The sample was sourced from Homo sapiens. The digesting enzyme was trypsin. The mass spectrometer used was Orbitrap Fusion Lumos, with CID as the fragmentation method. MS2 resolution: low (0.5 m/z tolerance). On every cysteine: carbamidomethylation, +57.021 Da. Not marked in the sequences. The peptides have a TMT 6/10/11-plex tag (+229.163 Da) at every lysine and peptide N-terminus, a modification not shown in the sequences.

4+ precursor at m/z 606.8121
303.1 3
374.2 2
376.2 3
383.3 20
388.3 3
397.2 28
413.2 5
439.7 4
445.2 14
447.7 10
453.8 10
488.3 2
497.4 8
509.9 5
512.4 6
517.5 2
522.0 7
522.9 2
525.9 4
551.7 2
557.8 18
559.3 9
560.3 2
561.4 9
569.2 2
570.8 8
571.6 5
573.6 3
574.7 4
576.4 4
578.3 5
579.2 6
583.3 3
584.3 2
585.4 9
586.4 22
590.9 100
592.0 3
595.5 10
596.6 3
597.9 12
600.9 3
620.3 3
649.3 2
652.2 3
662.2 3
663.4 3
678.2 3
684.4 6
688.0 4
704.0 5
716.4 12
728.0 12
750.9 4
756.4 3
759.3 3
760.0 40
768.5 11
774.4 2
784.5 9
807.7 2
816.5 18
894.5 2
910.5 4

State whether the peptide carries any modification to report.
Yes, the peptide has oxidation on M19.

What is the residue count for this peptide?
21 amino acid residues.

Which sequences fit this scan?
SQGGPHLSGAVGEEIRPSM(ox)NR, probability 99%

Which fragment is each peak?
760.0 [y14^2+], 397.2 [b6^2+], 445.2 [b2], 716.4 [y13^2+], 768.5 [b14^2+], 453.8 [b7^2+], 559.3 [b4], 561.4 [b10^2+], 688.0 [y12^2+], 620.3 [y5], 560.3 [b4 iso1]